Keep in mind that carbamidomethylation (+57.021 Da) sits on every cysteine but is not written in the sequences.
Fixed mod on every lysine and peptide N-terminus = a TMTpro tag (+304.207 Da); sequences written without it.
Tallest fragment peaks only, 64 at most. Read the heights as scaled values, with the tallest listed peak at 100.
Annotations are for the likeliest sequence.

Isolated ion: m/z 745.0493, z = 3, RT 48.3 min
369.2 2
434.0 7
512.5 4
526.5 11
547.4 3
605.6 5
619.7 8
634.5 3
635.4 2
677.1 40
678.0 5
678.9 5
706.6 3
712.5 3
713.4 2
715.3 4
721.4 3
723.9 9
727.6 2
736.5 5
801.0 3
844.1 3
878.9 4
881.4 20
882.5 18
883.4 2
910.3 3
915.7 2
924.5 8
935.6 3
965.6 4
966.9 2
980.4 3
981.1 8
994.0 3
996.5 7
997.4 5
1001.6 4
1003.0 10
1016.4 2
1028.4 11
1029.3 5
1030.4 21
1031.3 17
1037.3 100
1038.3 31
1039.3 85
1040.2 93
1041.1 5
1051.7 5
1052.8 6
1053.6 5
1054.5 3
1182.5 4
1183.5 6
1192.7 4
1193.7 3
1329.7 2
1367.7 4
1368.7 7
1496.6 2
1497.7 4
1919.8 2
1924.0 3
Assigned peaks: 547.4: y4; 634.5: y5 +S; 721.4: y6 +S; 881.4: y7 +C; 996.5: y8 +D; 1182.5: y9 +W; 1367.7: y11 +GQ; 1496.6: y12 +E; 434.0: b2(2+) +KE; 1051.7: b4 +GQ; 526.5: b4(2+); 677.1: b6(2+) +WD; 844.1: b9(2+) +CSS; 980.4: b11(2+) +CL; 1030.4: b12(2+) +V; 997.4: y8 13C
Candidates:
* KEGQWDCSSCLVR (confidence 99%)
Elemental formula: C82[13C]14H155N23[15N]4O29S2 | Calculated monoisotopic mass: 2232.1277 Da | Explained intensity: 21% | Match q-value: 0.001 | Protein: E3 SUMO-protein ligase RanBP2 (RANBP2, P49792) | Taxon: Homo sapiens | Neutral mass: 2232.126 Da

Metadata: Sample from Homo sapiens. Conditions of this sample: strain: HEK293T; material: cell lysate, soluble fraction after heating; treatment: thermal gradient 42-62 °C (PISA); fraction: 3. Cleavage enzyme: trypsin. Fragment spectra were generated by CID and measured on Orbitrap Eclipse. Expect fragment mass errors of up to 0.5 m/z.